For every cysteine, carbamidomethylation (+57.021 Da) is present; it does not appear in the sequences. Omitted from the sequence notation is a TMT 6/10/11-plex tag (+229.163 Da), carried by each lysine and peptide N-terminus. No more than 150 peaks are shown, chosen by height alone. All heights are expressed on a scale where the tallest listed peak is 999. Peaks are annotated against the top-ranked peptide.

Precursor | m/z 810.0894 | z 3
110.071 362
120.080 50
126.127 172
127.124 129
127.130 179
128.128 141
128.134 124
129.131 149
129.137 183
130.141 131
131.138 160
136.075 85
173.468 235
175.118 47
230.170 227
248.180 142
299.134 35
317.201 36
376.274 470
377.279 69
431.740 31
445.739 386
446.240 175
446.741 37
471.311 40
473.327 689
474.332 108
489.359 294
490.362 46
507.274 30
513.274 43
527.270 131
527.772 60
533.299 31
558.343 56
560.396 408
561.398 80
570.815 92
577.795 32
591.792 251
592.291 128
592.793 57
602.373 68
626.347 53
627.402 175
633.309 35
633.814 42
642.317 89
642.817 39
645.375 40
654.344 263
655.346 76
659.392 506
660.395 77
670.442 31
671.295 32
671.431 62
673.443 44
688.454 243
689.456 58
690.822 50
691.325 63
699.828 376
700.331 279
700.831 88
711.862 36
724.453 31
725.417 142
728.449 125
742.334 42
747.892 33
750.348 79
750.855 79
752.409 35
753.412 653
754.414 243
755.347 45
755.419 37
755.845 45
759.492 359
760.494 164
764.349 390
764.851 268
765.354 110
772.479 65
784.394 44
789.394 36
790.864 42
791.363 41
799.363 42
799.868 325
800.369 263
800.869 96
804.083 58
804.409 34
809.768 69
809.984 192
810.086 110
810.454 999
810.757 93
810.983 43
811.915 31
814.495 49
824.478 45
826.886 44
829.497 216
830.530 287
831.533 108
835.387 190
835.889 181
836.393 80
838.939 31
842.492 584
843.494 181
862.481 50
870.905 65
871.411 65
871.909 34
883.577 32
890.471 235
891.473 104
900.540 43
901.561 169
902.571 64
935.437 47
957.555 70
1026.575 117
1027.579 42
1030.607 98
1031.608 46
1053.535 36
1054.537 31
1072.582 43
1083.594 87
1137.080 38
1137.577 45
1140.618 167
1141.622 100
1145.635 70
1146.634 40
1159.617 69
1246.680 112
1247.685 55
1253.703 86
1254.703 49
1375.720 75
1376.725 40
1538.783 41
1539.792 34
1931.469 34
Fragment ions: 110.07: Imm-H, 120.08: Imm-F, 126.13: reporter, 127.12: reporter, 127.13: reporter, 128.13: reporter, 128.13: reporter, 129.13: reporter, 129.14: reporter, 130.14: reporter, 131.14: reporter, 136.08: Imm-Y, 230.17: cleaved tag, 376.27: y1, 377.28: y1 13C, 445.74: b6++, 446.24: b6++ 13C, 446.74: b6++ 13C2, 489.36: y2, 490.36: y2 13C, 507.27: b3, 527.27: b7++, 527.77: b7++ 13C, 560.40: y3, 561.40: y3 13C, 591.79: b8++, 592.29: b8++ 13C, 592.79: b8++ 13C2, 626.35: a4, 633.31: b9-H2O++, 633.81: b9-H2O++ 13C, 642.32: b9++, 642.82: b9++ 13C, 654.34: b4, 655.35: b4 13C, 670.44: y4-H2O, 671.43: y4-NH3, 688.45: y4, 689.46: y4 13C, 690.82: b10-H2O++, 691.33: b10-H2O++ 13C, 699.83: b10++, 700.33: b10++ 13C, 700.83: b10++ 13C2, 725.42: a5, 753.41: b5, 754.41: b5 13C, 755.35: b11-H2O++, 755.42: b5 13C2, 755.85: b11-H2O++ 13C, 759.49: y5, 760.49: y5 13C, 764.35: b11++, 764.85: b11++ 13C, 765.35: b11++ 13C2, 790.86: b12-H2O++, 791.36: b12-H2O++ 13C, 799.87: b12++, 800.37: b12++ 13C, 800.87: b12++ 13C2, 804.08: prec-H2O+++, 810.09: prec+++, 830.53: y6, 831.53: y6 13C, 835.39: b13++, 835.89: b13++ 13C, 836.39: b13++ 13C2, 862.48: a6, 870.91: b14++, 871.41: b14++ 13C, 871.91: b14++ 13C2, 890.47: b6, 891.47: b6 13C, 901.56: y7, 902.57: y7 13C, 1030.61: y8, 1031.61: y8 13C, 1053.54: b7, 1054.54: b7 13C, 1145.64: y9, 1146.63: y9 13C, 1246.68: y10, 1247.69: y10 13C, 1375.72: y11, 1376.73: y11 13C, 1538.78: y12, 1539.79: y12 13C
Sequences that fit:
1. GYGFVHYETDEAAAQAIK 99%
Modifications: only the fixed ones | Formula: C105[13C]8H168N24[15N]2O33 | Calculated monoisotopic mass: 2427.2476 Da | Intensity explained: 64% | Source protein: Polyadenylate-binding protein (CTHT_0042990, G0SAP2) | Protein positions: 197-214 | Precursor neutral mass: 2427.246 Da | Residues the ladder does not order: G1-G3

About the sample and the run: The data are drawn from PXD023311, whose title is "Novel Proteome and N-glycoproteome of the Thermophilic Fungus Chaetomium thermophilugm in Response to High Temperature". The material is from Thermochaetoides thermophila. Experimental condition: strain: CGMCC 3.17990; material: mycelium; medium: CCM medium; time: 3 days growth; temperature: 30, 50 and 55 °C mixed in one TMT set; fraction: 5. Enzyme: trypsin. Fragmentation: HCD; instrument: Q Exactive Plus.